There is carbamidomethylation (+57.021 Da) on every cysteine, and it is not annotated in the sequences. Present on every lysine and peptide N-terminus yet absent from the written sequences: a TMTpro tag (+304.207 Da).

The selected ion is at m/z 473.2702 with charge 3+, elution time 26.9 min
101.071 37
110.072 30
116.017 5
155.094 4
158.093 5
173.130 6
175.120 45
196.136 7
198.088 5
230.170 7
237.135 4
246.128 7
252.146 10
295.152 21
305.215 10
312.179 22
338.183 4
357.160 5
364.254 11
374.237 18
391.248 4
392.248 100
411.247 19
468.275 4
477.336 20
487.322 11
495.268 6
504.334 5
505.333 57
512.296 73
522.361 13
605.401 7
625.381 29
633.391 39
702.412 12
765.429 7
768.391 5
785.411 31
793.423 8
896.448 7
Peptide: SIQCLTVHR (firm)
Chemical formula: C54[13C]7H105N17[15N]2O17S; Bonds covered: 8 of 8; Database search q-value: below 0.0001; Protein match: WD repeat-containing protein 1 (Wdr1, O88342); Residues: 322-330; Precursor neutral mass: 1416.789 Da; Residues whose order the peaks leave open: none
Fragment annotation: immonium Q 101.071, immonium H 110.072, y1-NH3 158.093, y1 175.120, VH internal 237.135, y2-NH3 295.152, whole tag 305.215, y2 312.179, TVH internal 338.183, a1 364.254, b1 392.248, y3 411.247, a2 477.336, b2-H2O 487.322, y4-NH3 495.268, b2 505.333, y4 512.296, a3 605.401, y5 625.381, b3 633.391, a4 765.429, y6-NH3 768.391, y6 785.411, b4 793.423, y7-NH3 896.448

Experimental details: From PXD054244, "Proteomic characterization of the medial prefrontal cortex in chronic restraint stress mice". Species of origin: Mus musculus. Recorded for this sample: material: medial prefrontal cortex. Proteins were cut into peptides with trypsin. Source instrument: Orbitrap Fusion Lumos.